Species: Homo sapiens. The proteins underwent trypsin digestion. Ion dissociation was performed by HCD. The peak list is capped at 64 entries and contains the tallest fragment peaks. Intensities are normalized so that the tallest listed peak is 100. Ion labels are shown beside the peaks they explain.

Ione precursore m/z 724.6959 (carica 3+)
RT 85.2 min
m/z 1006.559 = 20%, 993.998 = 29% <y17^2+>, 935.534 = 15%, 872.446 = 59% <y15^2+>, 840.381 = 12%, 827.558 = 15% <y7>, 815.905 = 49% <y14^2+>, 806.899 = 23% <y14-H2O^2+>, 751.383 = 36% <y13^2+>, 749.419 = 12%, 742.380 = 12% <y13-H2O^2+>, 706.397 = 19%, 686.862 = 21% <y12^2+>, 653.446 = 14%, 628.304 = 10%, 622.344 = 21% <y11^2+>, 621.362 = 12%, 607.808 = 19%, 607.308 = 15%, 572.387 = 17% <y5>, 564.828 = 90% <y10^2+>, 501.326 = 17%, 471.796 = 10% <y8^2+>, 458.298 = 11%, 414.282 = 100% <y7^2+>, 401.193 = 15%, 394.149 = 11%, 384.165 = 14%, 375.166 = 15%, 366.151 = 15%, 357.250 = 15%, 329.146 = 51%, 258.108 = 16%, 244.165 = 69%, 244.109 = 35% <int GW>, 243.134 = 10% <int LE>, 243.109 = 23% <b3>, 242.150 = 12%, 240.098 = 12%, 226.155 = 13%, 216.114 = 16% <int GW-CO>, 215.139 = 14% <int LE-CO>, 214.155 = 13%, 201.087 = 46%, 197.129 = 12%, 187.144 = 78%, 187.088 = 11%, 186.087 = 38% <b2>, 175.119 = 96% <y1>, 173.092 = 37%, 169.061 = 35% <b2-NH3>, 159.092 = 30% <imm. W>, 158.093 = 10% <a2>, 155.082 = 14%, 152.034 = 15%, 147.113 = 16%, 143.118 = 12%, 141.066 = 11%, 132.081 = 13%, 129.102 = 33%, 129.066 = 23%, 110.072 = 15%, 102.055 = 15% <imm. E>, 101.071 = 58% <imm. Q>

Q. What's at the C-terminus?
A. Arginine, written R.

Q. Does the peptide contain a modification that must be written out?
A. No modifications to list.

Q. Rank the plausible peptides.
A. GQGWLEEEDGEDVRGVLKR
Probability correct: 99%

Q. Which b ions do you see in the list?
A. b2 and b3.

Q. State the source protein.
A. Myosin light chain kinase, smooth muscle (MYLK, Q15746), residues 857 to 875.

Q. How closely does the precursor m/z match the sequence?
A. m/z (calc) = 724.6942; error = +2.4 ppm.